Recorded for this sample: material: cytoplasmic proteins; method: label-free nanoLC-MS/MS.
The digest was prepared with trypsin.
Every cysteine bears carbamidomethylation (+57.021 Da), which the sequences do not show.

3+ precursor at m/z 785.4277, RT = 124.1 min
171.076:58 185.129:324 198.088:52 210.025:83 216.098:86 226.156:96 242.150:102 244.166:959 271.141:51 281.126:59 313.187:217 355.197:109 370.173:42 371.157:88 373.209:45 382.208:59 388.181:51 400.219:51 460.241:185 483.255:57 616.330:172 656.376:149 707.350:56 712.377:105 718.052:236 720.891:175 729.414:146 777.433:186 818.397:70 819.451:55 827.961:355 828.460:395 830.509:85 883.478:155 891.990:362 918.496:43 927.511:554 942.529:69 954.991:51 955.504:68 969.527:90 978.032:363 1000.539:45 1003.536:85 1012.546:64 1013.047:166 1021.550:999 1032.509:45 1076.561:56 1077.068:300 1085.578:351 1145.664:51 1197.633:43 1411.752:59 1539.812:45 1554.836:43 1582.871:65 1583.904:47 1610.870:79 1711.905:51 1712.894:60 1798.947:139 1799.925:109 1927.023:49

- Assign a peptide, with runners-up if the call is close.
  ALQSTAQTLENRVNVLGVSEPK
Confidence: 99%
Other contenders: n/a

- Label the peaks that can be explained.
  185.129 = b2, 198.088 = int(QS-H2O), 216.098 = int(QS), 226.156 = y2-H2O, 242.150 = int(LQ), 244.166 = y2, 313.187 = b3, 355.197 = y3-H2O, 373.209 = y3, 382.208 = b4-H2O, 388.181 = int(QSTA), 400.219 = b4, 460.241 = y4, 483.255 = b5-H2O, 616.330 = y6, 656.376 = y12^2, 720.891 = y13^2, 729.414 = y7, 777.433 = y14^2, 819.451 = y15-NH3^2, 827.961 = y15^2, 828.460 = y15^2 13C, 883.478 = y16-NH3^2, 891.990 = y16^2, 918.496 = y17-H2O^2, 927.511 = y17^2, 942.529 = y9, 969.527 = y18-NH3^2, 978.032 = y18^2, 1012.546 = y19-H2O^2, 1021.550 = y19^2, 1077.068 = y20-NH3^2, 1085.578 = y20^2

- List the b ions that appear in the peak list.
  b2, b3 and b4.

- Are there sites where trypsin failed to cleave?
  The missed-cleavage count is 1, with no cut after R12.

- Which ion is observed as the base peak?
  It is y19^2 at m/z 1021.550: the last 19 residues (STAQTLENRVNVLGVSEPK), charge 2+.